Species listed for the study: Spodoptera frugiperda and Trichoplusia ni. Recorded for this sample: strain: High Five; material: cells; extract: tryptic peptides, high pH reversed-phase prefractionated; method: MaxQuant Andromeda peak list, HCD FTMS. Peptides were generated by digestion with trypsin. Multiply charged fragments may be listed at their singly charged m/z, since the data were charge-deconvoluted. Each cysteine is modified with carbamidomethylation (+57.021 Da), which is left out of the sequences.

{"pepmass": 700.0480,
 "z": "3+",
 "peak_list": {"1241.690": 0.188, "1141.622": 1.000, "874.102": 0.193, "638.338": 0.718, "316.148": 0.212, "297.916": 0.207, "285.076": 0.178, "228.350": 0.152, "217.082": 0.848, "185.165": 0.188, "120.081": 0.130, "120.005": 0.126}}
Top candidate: SEVLAGTSLVFSGLVPTHQR [60%]
Precursor neutral mass: 2097.122 Da
Peaks accounted for: 120.081 [imm F]; 217.082 [b2]; 316.148 [b3]; 638.338 [y5]; 1141.622 [y10]